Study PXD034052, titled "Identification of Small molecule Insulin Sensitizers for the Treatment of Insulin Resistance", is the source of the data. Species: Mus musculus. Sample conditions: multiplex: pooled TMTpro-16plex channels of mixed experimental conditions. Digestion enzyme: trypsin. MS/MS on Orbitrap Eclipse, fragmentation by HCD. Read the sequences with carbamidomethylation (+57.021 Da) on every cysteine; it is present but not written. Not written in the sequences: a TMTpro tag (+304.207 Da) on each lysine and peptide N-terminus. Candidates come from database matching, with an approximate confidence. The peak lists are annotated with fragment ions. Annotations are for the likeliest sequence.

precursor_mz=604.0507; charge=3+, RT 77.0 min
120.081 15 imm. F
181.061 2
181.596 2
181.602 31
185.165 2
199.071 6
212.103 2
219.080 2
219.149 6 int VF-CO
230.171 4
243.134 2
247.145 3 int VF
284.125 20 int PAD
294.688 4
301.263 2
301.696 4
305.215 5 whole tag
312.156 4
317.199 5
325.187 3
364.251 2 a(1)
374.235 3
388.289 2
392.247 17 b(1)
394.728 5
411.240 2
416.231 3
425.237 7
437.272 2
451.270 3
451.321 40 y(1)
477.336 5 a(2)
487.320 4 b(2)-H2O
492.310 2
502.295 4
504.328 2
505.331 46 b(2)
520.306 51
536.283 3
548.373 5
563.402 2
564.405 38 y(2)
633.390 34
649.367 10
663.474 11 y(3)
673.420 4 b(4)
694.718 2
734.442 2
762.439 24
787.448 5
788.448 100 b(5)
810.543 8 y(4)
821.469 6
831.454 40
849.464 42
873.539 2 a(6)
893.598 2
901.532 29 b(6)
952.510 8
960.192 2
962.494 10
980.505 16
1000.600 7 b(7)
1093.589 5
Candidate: SIPADIVFVIK
Estimated probability: 99%
PTMs: only the fixed ones
Theoretical neutral mass: 1809.1261 Da
Mass error: +2.3 ppm
Share of listed intensity explained: 49%
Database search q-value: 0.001
Neutral mass: 1809.130 Da
Cleavage: one end was not made by the enzyme